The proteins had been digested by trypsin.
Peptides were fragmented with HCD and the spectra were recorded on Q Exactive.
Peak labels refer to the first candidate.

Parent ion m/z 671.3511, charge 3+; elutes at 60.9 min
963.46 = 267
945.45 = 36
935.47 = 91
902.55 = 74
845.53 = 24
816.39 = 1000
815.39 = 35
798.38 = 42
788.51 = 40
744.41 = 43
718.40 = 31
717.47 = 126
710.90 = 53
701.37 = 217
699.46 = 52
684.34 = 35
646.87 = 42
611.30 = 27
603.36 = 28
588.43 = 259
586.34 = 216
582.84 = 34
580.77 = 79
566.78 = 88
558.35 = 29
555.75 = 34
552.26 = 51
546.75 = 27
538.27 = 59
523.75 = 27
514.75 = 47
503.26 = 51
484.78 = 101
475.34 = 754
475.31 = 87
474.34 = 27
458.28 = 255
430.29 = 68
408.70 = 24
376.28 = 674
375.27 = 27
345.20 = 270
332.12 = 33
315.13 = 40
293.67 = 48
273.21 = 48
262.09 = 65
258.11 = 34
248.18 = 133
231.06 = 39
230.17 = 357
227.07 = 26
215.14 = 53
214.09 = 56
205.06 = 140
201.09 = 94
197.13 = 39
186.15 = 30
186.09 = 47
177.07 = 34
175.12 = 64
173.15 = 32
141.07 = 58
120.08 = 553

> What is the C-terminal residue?
Residue: lysine (K).

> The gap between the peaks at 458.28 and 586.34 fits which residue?
Gap of 128.06 observed, consistent with residue mass 128.06 for glutamine (Q).

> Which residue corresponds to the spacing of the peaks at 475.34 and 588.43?
The separation is 113.09, consistent with leucine or isoleucine (L/I) at residue mass 113.08.

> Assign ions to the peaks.
376.28 is y_1 +K[TMT6plex] | 475.34 is y_2 +V | 588.43 is y_3 +I | 717.47 is y_4 +E | 788.51 is y_5 +A | 845.53 is y_6 +G | 902.55 is y_7 +G | 345.20 is b_1 +[TMT6plex]-D | 458.28 is b_2 +L | 586.34 is b_3 +Q | 701.37 is b_4 +D | 816.39 is b_5 +D | 963.46 is b_6 +F | 699.46 is y_4-H2O | 684.34 is b_4-NH3 | 798.38 is b_5-H2O | 945.45 is b_6-H2O | 430.29 is a_2 | 558.35 is a_3 | 935.47 is a_6 | 177.07 is int. M[Oxidation]G-CO | 186.09 is int. GGA | 201.09 is int. AE | 205.06 is int. M[Oxidation]G | 231.06 is int. DD | 258.11 is int. GAE | 262.09 is int. M[Oxidation]GG | 315.13 is int. GGAE | 120.08 is F immonium | 230.17 is cleaved tag

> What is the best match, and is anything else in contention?
1) [TMT6plex]-DLQDDFM[Oxidation]GGAEIVK[TMT6plex] [0.99]

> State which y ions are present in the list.
y1, y2, y3, y4, y5, y6 and y7.

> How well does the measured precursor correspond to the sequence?
A theoretical m/z of 671.3519 puts the error at -1.2 ppm.

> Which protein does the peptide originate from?
Pre-tRNA nuclear export protein (KIW84_010203, A0A9D5BB72, Pisum sativum), residues 603 to 616 (shared; other genes: 11).